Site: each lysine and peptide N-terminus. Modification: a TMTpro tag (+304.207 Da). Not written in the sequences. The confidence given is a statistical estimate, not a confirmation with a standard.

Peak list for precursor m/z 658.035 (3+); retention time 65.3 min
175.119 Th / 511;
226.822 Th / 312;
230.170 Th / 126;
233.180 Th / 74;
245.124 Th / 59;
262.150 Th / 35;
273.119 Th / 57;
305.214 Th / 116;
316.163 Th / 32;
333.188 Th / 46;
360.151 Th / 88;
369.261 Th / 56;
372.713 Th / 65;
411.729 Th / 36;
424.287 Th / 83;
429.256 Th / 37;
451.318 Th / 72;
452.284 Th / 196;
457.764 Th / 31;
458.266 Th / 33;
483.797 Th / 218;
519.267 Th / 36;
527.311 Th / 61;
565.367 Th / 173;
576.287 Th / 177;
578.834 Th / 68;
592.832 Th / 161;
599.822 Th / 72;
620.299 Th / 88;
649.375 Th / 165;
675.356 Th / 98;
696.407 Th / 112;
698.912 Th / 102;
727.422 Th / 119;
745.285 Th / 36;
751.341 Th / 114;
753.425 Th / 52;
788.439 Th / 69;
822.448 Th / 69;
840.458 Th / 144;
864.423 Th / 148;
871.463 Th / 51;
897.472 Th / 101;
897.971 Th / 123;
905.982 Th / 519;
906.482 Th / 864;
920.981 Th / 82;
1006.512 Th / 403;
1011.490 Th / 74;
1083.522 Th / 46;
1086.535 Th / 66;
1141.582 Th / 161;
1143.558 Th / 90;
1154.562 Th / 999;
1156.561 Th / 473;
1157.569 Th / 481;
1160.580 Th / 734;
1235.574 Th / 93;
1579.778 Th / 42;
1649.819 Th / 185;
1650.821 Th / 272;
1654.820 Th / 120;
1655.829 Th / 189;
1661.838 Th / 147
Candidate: KNDSMLVGWASR - 99%
Monoisotopic mass: 1971.0857 Da
Share of listed intensity explained: 24%
Bond coverage: 10 of 11
Assigned peaks: 175.119 y1, 245.124 y2-NH3, 262.150 y2, 305.214 intact tag, 316.163 y3-NH3, 333.188 y3, 369.261 b1++, 483.797 b3++, 519.267 y4, 527.311 b4++, 576.287 y5, 592.832 b5++, 649.375 b6++, 675.356 y6, 698.912 b7++, 727.422 b8++, 788.439 y7, 1006.512 y9, 1235.574 y11
Looks chimeric with: FIMGSVSDR (2+, m/z 658.35): 565.367 b2, 620.299 y6, 696.407 b3, 751.341 y7, 753.425 b4, 840.458 b5, 864.423 y8, 1141.582 b8

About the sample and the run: The sample was digested using trypsin. Which instrument? Orbitrap Fusion Lumos.